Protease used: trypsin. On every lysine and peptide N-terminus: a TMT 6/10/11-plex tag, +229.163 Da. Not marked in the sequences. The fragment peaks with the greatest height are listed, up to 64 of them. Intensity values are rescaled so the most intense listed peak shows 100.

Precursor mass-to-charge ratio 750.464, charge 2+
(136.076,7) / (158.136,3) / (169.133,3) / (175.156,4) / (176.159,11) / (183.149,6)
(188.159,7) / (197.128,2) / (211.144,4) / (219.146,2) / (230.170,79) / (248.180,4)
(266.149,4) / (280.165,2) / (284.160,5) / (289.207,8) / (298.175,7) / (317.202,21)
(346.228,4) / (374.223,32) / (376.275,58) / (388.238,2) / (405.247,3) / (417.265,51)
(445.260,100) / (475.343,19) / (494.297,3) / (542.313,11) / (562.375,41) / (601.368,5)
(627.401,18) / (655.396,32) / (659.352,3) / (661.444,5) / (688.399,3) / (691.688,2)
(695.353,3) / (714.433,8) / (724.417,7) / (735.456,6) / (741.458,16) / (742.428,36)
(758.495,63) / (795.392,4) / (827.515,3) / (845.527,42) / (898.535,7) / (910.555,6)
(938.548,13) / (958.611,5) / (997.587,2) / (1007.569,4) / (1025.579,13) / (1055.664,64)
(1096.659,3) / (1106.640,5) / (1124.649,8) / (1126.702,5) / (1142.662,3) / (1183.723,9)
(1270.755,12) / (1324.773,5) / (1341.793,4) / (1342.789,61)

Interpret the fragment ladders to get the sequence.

The precursor m/z of 750.464 at charge 2+ translates to a neutral mass of 1498.913 Da.

y series, read from the C-terminus, beginning at water plus a proton (19.018):
y1 376.275: +357.257 = K(+229.16)
y2 475.343: +99.068 = V
y3 562.375: +87.032 = S
y4 661.444: +99.069 = V
y5 758.495: +97.051 = P
y6 845.527: +87.032 = S
y7 958.611: +113.084 = L/I
y8 1055.664: +97.053 = P
y9 1126.702: +71.038 = A
y10 1183.723: +57.021 = G
From the last y ion to the whole peptide (MH+): 316.20 = S with the terminal +229.16

Starting from a proton (1.007), the b series reads from the N-terminus:
b1 317.202: +316.195 = S with the terminal +229.16
b2 374.223: +57.021 = G
b3 445.260: +71.037 = A
b4 542.313: +97.053 = P
b5 655.396: +113.083 = L/I
b6 742.428: +87.032 = S
b8 938.548: +196.120 = tentatively P + V, order unknown
b9 1025.579: +87.031 = S
b10 1124.649: +99.070 = V
Subtracting water and the last b ion from MH+: 357.26 = K(+229.16)

The peptide in the match is SGAPISPVSVK, at 1498.912 Da by calculation. Note that the steps do not separate L from I.

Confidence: 99%
Annotated peaks: {"445.26": "b3", "230.17": "intact tag", "1055.66": "y8", "758.50": "y5", "376.28": "y1", "417.27": "a3", "845.53": "y6", "562.38": "y3", "742.43": "b6", "655.40": "b5", "374.22": "b2", "317.20": "b1", "475.34": "y2", "627.40": "a5", "741.46": "p-H2O++", "1025.58": "b9", "938.55": "b8", "542.31": "b4", "1183.72": "y10", "714.43": "a6", "1124.65": "b10", "289.21": "a1", "298.18": "internal PIS", "724.42": "b6-H2O", "183.15": "internal PI-CO", "910.56": "a8", "958.61": "y7", "284.16": "internal SPV", "661.44": "y4", "1106.64": "b10-H2O", "1126.70": "y9", "266.15": "internal SPV-H2O", "1007.57": "b9-H2O", "346.23": "a2", "211.14": "internal PI", "1096.66": "a10", "169.13": "internal PV-CO", "827.52": "y6-H2O", "494.30": "internal PISPV", "197.13": "internal PV", "280.17": "internal PIS-H2O", "997.59": "a9"}